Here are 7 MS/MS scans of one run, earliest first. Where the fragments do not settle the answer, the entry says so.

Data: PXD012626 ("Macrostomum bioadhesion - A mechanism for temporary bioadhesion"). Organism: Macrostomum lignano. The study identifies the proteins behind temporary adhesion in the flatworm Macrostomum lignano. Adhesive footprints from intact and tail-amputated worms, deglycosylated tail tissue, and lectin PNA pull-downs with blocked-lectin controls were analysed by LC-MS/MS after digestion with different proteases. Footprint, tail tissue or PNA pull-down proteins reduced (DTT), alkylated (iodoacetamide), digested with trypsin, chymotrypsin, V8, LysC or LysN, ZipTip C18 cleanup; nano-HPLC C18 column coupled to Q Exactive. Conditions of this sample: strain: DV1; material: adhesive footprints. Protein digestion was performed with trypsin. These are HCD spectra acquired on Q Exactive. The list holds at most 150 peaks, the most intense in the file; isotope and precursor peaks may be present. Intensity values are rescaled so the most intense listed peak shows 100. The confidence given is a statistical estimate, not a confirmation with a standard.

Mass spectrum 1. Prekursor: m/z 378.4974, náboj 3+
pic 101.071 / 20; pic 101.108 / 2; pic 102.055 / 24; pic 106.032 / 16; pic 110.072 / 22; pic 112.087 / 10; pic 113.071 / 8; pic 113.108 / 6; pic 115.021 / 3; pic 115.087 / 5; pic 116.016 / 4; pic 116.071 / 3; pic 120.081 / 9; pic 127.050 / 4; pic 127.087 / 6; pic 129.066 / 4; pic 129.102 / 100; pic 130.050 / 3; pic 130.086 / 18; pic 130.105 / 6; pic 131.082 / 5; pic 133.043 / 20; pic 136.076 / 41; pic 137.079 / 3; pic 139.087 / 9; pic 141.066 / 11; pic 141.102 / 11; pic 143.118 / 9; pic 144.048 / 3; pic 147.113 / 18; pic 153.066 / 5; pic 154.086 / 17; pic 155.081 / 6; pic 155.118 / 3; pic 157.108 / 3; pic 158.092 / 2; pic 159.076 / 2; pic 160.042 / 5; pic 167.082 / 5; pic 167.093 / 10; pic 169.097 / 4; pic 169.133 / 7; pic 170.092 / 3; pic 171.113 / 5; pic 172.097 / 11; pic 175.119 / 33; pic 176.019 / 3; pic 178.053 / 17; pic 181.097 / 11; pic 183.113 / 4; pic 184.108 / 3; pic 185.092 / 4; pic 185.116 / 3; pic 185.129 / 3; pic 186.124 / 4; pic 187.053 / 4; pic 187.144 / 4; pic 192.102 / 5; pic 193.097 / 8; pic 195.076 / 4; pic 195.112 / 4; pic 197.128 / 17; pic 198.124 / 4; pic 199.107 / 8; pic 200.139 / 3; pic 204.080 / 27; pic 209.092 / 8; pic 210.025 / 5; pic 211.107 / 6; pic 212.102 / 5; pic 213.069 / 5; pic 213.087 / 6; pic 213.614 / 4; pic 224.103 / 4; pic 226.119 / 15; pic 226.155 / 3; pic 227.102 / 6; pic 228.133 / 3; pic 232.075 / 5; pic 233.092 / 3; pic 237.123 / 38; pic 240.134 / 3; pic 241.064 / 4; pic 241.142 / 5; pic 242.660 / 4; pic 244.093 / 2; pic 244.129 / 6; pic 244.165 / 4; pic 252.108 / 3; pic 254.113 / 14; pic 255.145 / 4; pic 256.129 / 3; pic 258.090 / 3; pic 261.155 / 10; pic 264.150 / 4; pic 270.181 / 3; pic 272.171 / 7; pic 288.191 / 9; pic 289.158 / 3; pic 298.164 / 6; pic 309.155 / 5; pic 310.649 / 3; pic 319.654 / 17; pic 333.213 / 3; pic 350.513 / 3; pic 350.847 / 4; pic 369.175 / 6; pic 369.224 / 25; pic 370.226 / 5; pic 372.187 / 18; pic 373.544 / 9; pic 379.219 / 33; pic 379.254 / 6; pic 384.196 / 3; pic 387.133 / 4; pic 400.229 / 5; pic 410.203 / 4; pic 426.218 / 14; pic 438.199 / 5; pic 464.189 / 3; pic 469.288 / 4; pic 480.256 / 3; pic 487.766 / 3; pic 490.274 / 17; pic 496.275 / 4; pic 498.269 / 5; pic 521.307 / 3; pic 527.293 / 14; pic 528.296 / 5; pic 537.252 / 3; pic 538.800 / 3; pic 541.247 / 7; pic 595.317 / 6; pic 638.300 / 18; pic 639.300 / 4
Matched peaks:
* 136.08 = Imm-Y
* 237.12 = a(2)
* 175.12 = y(1)
* 110.07 = Imm-H
* 133.04 = Imm-C(cam)
* 638.30 = y(5)
* 319.65 = y(5)^2
* 426.22 = y(3)
* 112.09 = Imm-R-NH3
* 541.25 = y(4)
* 639.30 = y(5) isotope
* 213.61 = y(3)^2
* 157.11 = y(1)-H2O
* 310.65 = y(5)-H2O^2
* 137.08 = Imm-Y isotope
* 158.09 = y(1)-NH3
Putative IDs: {"TYC(+57.02)APDGH(+57.02)R": 0.35}

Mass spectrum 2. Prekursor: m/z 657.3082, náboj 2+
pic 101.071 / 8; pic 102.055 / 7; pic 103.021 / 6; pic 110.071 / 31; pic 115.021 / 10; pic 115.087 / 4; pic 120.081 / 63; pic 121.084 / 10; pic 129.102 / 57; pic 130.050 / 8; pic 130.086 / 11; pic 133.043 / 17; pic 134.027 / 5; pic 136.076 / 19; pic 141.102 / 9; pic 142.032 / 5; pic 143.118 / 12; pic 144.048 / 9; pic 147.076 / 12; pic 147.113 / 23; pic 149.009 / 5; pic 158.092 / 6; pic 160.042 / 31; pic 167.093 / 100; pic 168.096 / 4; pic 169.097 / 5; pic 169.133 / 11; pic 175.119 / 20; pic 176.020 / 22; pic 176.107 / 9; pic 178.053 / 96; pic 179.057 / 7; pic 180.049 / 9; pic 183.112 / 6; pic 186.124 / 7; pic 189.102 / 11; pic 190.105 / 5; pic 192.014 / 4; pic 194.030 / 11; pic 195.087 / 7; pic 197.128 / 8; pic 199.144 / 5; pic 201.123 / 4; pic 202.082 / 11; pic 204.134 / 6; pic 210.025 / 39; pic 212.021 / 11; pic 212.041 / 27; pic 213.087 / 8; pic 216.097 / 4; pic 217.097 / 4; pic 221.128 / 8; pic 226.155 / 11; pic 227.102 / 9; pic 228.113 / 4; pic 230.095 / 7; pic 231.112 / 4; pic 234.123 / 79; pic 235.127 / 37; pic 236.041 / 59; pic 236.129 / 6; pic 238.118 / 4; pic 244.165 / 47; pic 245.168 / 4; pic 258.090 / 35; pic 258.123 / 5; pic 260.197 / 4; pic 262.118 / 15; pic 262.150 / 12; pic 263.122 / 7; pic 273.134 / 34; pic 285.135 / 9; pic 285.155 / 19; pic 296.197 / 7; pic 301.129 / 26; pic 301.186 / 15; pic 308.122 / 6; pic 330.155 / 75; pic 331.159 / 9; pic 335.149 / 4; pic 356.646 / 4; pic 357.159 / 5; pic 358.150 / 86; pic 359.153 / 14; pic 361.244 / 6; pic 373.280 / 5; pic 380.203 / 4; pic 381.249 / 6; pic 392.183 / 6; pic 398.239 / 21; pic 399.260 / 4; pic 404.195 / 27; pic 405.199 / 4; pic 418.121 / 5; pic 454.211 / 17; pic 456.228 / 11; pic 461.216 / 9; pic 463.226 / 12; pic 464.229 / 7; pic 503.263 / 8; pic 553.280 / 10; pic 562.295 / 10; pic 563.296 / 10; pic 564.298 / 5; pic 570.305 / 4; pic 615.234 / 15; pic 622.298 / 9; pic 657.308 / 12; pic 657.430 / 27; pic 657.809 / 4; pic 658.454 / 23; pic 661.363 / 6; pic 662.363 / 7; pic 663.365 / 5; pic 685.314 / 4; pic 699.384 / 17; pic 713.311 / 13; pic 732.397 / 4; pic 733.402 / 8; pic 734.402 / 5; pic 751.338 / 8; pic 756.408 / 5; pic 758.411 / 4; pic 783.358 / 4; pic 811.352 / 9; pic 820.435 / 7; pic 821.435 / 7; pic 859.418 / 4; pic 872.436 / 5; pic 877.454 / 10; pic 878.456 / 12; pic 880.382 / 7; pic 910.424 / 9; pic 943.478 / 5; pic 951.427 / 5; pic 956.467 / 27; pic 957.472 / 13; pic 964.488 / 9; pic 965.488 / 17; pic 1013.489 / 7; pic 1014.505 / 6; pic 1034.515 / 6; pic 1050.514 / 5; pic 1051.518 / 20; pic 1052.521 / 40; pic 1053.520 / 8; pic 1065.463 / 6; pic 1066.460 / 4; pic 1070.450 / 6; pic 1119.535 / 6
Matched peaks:
* 167.09 = a(1)
* 358.15 = b(2)
* 330.16 = a(2)
* 129.10 = y(1)-H2O
* 244.17 = y(2)
* 110.07 = Imm-H
* 404.20 = y(3)
* 956.47 = y(8)
* 147.11 = y(1)
* 136.08 = Imm-Y
* 699.38 = y(6)
* 454.21 = int. PC(+57.02)PV
* 133.04 = Imm-C(cam)
* 615.23 = b(4)
* 359.15 = b(2) isotope
* 713.31 = int. PC(+57.02)PVVC(+57.02)
* 957.47 = y(8) isotope
* 657.31 = parent^2
* 226.16 = y(2)-H2O
* 456.23 = int. C(+57.02)PVV
* 130.09 = y(1)-NH3
* 553.28 = int. PC(+57.02)PVV
* 811.35 = b(6)
* 910.42 = b(7)
* 331.16 = a(2) isotope
* 503.26 = y(4)
* 296.20 = int. PVV
* 1070.45 = b(8)
* 1119.54 = y(9)
* 357.16 = int. C(+57.02)PV
* 356.65 = b(5)^2
* 168.10 = a(1) isotope
* 405.20 = y(3) isotope
* 859.42 = y(7)
* 783.36 = a(6)
* 245.17 = y(2) isotope
* 657.81 = parent^2 isotope
Putative IDs: {"H(+57.02)YPC(+57.02)PVVC(+57.02)PK": 0.70, "(+57.02)-HYPC(+57.02)PVVC(+57.02)PK": 0.20}
The doubt is over which residue is modified.

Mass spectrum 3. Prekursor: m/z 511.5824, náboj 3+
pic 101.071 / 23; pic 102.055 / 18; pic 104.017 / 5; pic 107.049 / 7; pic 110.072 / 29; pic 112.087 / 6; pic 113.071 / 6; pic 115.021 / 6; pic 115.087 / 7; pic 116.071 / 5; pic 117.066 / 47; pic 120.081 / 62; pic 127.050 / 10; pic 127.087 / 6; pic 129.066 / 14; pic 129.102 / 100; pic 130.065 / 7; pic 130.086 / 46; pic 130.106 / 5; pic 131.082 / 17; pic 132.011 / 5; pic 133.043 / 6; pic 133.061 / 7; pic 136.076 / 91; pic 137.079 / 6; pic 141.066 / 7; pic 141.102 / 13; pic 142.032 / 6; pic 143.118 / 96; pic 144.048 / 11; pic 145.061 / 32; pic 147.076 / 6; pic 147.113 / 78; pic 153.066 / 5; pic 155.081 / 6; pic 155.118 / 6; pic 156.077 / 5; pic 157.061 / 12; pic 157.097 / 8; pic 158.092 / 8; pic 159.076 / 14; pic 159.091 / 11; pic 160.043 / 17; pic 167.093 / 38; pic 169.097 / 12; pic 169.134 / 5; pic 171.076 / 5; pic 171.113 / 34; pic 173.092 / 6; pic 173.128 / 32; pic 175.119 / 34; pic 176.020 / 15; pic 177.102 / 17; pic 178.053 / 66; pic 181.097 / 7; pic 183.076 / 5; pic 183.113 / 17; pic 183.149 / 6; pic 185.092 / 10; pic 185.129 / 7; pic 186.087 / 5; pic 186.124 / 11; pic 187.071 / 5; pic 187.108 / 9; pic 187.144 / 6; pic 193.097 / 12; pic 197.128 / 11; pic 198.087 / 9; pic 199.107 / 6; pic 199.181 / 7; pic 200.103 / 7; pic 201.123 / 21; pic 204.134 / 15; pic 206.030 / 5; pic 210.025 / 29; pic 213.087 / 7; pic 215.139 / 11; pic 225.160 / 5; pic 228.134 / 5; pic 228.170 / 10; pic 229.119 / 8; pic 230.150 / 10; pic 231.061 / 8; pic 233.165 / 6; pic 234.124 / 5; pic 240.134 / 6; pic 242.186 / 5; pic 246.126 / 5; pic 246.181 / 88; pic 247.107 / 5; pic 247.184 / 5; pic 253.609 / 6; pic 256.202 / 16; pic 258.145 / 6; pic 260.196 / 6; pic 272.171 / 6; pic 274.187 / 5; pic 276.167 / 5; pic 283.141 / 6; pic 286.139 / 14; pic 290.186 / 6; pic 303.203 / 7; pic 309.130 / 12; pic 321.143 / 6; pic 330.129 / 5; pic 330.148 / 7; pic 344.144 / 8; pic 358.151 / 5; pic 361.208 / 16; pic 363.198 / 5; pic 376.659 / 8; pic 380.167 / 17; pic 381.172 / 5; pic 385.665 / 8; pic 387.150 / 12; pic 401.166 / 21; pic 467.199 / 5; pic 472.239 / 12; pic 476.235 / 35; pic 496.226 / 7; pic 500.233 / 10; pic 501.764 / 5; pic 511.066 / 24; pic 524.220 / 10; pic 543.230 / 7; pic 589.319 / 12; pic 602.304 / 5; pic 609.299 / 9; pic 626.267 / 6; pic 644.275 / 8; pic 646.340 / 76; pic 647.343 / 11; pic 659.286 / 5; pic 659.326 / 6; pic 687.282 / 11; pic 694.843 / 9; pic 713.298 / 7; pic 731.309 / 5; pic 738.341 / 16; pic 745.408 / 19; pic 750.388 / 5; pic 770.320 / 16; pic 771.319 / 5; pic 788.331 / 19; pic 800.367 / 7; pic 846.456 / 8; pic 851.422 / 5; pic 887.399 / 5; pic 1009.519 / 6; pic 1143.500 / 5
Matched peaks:
* 129.10 = y(1)-H2O
* 136.08 = Imm-Y
* 246.18 = y(2)
* 147.11 = y(1)
* 646.34 = y(6)
* 117.07 = a(2)
* 130.09 = y(1)-NH3
* 476.24 = y(4)
* 145.06 = b(2)
* 110.07 = Imm-H
* 401.17 = int. GIDD
* 788.33 = b(7)
* 745.41 = y(7)
* 380.17 = int. ANH(+57.02)
* 361.21 = y(3)
* 770.32 = b(7)-H2O
* 286.14 = int. GID
* 589.32 = y(5)
* 647.34 = y(6) isotope
* 687.28 = b(6)
* 127.05 = b(2)-H2O
* 524.22 = b(5)
* 228.17 = y(2)-H2O
* 198.09 = b(3)-H2O
* 694.84 = y(12)^2
* 846.46 = y(8)
* 344.14 = b(6)^2
* 385.67 = b(7)-H2O^2
* 496.23 = a(5)
* 543.23 = int. ANH(+57.02)Y
* 1009.52 = y(9)
* 137.08 = Imm-Y isotope
* 258.15 = int. TVG
* 253.61 = b(5)-H2O^2
* 240.13 = int. TVG-H2O
* 659.33 = y(11)^2
* 602.30 = y(10)^2
* 887.40 = b(8)
* 659.29 = a(6)
* 130.11 = y(1)-H2O isotope
* 467.20 = int. SANH(+57.02)
* 247.18 = y(2) isotope
* 330.13 = int. DDV
* 771.32 = b(7)-H2O isotope
* 381.17 = int. ANH(+57.02) isotope
Putative IDs: {"GSANH(+57.02)YTVGIDDVK": 0.70}

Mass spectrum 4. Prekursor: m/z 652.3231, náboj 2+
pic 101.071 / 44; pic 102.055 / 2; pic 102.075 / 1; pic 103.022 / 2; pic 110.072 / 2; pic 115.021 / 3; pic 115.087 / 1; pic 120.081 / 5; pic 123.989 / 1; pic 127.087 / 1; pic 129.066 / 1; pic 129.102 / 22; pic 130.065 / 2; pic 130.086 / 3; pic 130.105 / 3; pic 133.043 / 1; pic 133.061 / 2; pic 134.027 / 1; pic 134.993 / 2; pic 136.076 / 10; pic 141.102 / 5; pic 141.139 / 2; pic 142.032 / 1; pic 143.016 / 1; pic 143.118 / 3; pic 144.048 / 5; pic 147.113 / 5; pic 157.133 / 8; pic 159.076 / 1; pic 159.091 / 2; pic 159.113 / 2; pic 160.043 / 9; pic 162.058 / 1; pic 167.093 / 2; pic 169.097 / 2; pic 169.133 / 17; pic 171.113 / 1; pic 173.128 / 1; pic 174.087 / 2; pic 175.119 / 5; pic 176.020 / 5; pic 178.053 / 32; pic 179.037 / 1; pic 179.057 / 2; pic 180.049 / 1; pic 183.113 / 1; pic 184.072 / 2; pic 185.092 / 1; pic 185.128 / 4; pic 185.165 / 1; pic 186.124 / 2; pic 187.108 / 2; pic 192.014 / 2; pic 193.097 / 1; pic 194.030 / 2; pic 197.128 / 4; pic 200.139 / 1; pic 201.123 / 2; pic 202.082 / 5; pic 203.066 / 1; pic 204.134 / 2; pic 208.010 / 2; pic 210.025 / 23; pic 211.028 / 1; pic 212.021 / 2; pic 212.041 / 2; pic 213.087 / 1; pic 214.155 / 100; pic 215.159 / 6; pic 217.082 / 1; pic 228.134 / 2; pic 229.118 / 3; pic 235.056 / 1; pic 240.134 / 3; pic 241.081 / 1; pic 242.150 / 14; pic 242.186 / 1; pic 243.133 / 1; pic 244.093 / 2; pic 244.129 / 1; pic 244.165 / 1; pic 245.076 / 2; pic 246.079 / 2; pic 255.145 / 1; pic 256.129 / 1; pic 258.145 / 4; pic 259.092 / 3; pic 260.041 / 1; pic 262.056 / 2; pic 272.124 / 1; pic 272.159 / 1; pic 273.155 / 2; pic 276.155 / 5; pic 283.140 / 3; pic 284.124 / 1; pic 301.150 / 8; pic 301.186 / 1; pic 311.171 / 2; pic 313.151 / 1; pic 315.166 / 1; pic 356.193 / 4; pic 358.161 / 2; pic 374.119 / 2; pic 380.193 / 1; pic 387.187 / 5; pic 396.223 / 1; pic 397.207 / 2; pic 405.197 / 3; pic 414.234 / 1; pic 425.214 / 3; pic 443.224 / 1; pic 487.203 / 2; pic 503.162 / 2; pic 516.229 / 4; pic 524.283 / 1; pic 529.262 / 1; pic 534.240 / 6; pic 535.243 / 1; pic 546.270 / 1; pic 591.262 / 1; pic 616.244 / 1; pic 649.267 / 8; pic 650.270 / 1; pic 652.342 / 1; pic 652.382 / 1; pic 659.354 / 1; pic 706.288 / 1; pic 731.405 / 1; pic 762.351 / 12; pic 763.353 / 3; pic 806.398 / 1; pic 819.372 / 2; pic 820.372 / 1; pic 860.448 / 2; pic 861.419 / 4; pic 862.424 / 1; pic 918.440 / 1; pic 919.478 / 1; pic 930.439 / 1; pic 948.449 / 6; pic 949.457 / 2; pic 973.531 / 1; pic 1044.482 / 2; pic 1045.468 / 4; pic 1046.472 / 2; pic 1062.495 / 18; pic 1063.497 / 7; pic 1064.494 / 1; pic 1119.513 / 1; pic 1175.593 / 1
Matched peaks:
* 214.16 = a(2)
* 101.07 = a(1)
* 129.10 = y(1)-H2O
* 1062.50 = y(9)
* 242.15 = b(2)
* 762.35 = y(6)
* 649.27 = y(5)
* 301.15 = int. NSV
* 1063.50 = y(9) isotope
* 534.24 = y(4)
* 948.45 = y(8)
* 215.16 = a(2) isotope
* 202.08 = int. NS
* 276.16 = y(2)
* 147.11 = y(1)
* 387.19 = y(3)-H2O
* 258.15 = y(2)-H2O
* 1045.47 = y(9)-NH3
* 356.19 = b(3)
* 861.42 = y(7)
* 516.23 = y(4)-H2O
* 130.09 = y(1)-NH3
* 259.09 = int. EE
* 283.14 = int. NSV-H2O
* 229.12 = int. LD
* 405.20 = y(3)
* 130.11 = y(1)-H2O isotope
* 763.35 = y(6) isotope
* 425.21 = b(4)-H2O
* 245.08 = int. DE
* 102.06 = Imm-E
* 374.12 = int. DEE
* 487.20 = int. LDEE
* 184.07 = int. NS-H2O
* 228.13 = int. IN
* 1044.48 = y(9)-H2O
* 949.46 = y(8) isotope
* 187.11 = int. SV
* 503.16 = int. DEEE
* 201.12 = int. LD-CO
* 169.10 = int. SV-H2O
* 1046.47 = y(9)-NH3 isotope
* 358.16 = int. LDE
* 159.11 = int. SV-CO
* 174.09 = int. NS-CO
* 102.08 = a(1) isotope
* 862.42 = y(7) isotope
* 414.23 = int. INSV
* 1064.49 = y(9) 2nd isotope
* 443.22 = b(4)
* 315.17 = int. INS
* 650.27 = y(5) isotope
* 241.08 = int. EE-H2O
* 200.14 = int. IN-CO
* 524.28 = b(5)-H2O
* 217.08 = int. DE-CO
* 129.07 = b(1)
* 535.24 = y(4) isotope
* 930.44 = y(8)-H2O
Putative IDs: {"(+57.02)-AINSVLDEEEK": 0.65}

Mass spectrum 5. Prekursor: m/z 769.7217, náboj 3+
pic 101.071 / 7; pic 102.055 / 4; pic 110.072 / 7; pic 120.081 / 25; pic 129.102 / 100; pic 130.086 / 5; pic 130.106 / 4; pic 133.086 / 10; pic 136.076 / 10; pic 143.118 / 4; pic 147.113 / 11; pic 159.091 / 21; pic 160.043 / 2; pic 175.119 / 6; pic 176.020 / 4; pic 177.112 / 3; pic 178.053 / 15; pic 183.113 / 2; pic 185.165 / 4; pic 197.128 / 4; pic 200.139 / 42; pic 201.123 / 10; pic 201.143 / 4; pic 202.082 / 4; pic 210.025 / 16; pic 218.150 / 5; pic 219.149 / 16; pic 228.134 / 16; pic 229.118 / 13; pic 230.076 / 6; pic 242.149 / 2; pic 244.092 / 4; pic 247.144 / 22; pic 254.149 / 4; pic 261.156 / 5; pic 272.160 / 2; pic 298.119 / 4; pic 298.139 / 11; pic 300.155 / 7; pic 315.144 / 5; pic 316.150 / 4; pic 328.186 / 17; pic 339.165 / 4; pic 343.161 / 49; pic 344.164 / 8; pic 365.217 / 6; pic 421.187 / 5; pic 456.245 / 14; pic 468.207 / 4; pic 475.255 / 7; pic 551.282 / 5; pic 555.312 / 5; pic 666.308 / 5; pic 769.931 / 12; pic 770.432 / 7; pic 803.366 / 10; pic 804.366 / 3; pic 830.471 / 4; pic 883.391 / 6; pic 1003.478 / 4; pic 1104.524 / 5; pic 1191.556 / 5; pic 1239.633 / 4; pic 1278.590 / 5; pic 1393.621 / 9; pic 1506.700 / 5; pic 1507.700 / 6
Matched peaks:
* 129.10 = a(1)
* 343.16 = b(3)
* 200.14 = a(2)
* 120.08 = Imm-F
* 247.14 = int. VF
* 328.19 = int. DLV
* 228.13 = b(2)
* 219.15 = int. VF-CO
* 456.25 = b(4)
* 229.12 = int. DL
* 298.14 = int. LDS-H2O
* 147.11 = y(1)
* 803.37 = y(7)
* 201.12 = y(2)-NH3
* 1393.62 = y(13)
* 344.16 = b(3) isotope
* 475.26 = int. DLVF
* 300.16 = int. ADL
* 110.07 = Imm-H
* 365.22 = y(3)
* 1507.70 = y(14) isotope
* 1278.59 = y(12)
* 666.31 = y(6)
* 551.28 = y(5)
* 130.09 = y(1)-NH3
* 1506.70 = y(14)
* 1191.56 = y(11)
* 555.31 = b(5)
* 1104.52 = y(10)
* 218.15 = y(2)
* 316.15 = int. LDS
* 1003.48 = y(9)
* 130.11 = a(1) isotope
* 201.14 = a(2) isotope
* 804.37 = y(7) isotope
* 183.11 = y(3)^2
Putative IDs: {"(+57.02)-VADLVFVLDSSTSIHDADFAK": 0.75}

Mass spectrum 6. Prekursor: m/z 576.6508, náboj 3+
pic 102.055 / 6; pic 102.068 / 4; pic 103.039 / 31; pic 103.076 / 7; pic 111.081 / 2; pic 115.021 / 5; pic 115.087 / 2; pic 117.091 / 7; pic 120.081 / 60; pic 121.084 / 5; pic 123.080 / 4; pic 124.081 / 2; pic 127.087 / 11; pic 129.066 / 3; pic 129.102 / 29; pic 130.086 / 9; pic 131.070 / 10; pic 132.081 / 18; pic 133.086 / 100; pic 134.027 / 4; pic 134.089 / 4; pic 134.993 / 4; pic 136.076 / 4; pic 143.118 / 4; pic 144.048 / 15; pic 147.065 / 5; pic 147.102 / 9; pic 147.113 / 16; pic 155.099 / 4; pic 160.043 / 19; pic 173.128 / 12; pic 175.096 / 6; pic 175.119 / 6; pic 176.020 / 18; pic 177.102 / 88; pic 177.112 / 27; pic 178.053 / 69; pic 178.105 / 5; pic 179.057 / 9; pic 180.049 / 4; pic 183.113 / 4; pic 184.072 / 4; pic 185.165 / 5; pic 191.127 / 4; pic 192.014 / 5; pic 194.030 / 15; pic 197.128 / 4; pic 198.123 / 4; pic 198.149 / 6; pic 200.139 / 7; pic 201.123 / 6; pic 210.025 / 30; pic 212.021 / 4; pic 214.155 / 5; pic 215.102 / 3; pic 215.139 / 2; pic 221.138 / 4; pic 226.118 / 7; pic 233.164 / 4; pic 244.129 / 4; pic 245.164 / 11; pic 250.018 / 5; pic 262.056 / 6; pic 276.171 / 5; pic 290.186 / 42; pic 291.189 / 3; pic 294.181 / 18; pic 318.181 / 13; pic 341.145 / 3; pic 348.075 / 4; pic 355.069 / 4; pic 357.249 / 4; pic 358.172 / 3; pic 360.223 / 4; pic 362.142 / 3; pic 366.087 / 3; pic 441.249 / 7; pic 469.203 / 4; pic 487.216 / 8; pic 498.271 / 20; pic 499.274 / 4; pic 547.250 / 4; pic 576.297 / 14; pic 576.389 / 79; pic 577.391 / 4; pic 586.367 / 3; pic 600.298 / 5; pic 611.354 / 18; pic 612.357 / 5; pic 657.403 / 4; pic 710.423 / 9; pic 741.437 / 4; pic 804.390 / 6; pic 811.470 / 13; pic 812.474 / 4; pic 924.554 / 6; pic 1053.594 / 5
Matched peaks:
* 177.10 = a(1)
* 120.08 = Imm-F
* 290.19 = a(2)
* 129.10 = y(1)-H2O
* 498.27 = y(4)
* 611.35 = y(5)
* 294.18 = y(2)
* 147.11 = y(1)
* 811.47 = y(7)
* 318.18 = b(2)
* 130.09 = y(1)-NH3
* 710.42 = y(6)
* 487.22 = int. NDKE
* 441.25 = y(3)
* 804.39 = b(6)
* 924.55 = y(8)
* 102.06 = Imm-E
* 178.11 = a(1) isotope
* 612.36 = y(5) isotope
* 1053.59 = y(9)
* 276.17 = y(2)-H2O
* 121.08 = Imm-F isotope
* 499.27 = y(4) isotope
* 812.47 = y(7) isotope
* 547.25 = b(4)
* 291.19 = a(2) isotope
* 358.17 = int. NDK
Putative IDs: {"(+57.02)-FINDKEITVIGFFK": 0.75}

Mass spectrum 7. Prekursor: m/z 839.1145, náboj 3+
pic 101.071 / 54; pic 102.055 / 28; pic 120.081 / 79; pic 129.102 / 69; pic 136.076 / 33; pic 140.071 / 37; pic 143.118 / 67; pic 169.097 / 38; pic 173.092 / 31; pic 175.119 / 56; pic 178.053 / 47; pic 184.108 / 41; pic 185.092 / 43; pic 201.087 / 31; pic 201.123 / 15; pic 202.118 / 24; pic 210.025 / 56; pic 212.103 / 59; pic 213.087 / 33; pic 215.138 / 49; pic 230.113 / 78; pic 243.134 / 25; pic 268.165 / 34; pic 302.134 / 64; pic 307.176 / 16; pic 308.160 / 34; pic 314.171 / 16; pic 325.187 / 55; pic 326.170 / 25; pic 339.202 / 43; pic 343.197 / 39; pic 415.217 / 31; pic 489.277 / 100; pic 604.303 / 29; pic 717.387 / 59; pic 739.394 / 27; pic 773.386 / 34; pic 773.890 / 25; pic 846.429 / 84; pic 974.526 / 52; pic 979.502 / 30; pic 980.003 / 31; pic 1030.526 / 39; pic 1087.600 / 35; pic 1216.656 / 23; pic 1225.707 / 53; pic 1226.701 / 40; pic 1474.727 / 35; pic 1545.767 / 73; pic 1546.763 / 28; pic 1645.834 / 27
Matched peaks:
* 489.28 = y(4)
* 846.43 = y(7)
* 230.11 = b(2)
* 1545.77 = y(13)
* 302.13 = int. TAE
* 717.39 = y(6)
* 212.10 = b(2)-H2O
* 175.12 = y(1)
* 325.19 = b(3)-H2O
* 101.07 = a(1)
* 974.53 = y(8)
* 215.14 = int. TL
* 343.20 = b(3)
* 1087.60 = y(9)
* 1474.73 = y(12)
* 773.39 = y(13)^2
* 213.09 = b(2)-NH3
* 201.09 = int. AE
* 173.09 = int. TA
* 980.00 = y(17)^2 isotope
* 415.22 = int. LTAE
* 979.50 = y(17)^2
* 604.30 = y(5)
* 102.06 = Imm-E
* 1546.76 = y(13) isotope
* 739.39 = b(7)-H2O
* 773.89 = y(13)^2 isotope
* 243.13 = int. EL
* 326.17 = b(3)-NH3
* 202.12 = a(2)
* 1216.66 = y(10)
* 314.17 = int. AEL
Putative IDs: {"QTLLTAELVAEEELKEIDQSVR picked at isotope +1": 0.99}
Calculated mass: 2513.3225 Da